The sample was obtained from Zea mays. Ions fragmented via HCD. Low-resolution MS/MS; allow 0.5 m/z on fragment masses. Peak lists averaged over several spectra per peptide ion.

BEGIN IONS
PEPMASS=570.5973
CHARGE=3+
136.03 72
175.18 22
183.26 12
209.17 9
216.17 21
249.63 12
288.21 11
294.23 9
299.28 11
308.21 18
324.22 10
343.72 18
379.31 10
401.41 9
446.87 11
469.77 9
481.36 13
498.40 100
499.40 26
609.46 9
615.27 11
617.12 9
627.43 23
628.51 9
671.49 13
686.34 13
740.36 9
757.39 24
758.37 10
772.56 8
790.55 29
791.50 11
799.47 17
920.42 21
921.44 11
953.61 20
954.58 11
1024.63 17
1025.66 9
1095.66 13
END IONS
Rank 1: C[Carbamidomethyl]MDAHAAYYEPILR
Conf.: secure, 99%
Close rivals: none in contention
Modified residues: carbamidomethylation on C1
Chemical formula: C75H112N20O22S2
Theoretical neutral mass: 1708.7701 Da
Explained intensity: 80%
Cleavages seen: 10 of 13
Identified fragments: 175.18: y1, 288.21: y2, 401.41: y3, 498.40: y4, 627.43: y5, 790.55: y6, 953.61: y7, 1024.63: y8, 1095.66: y9, 617.12: y10++, 615.27: b5, 308.21: b5++, 686.34: b6, 343.72: b6++, 757.39: b7, 379.31: b7++, 920.42: b8, 481.36: y4-NH3, 609.46: y5-H2O, 772.56: y6-H2O, 136.03: imm(Y), 499.40: y4 iso1, 628.51: y5 iso1, 758.37: b7 iso1, 791.50: y6 iso1, 921.44: b8 iso1, 954.58: y7 iso1, 1025.66: y8 iso1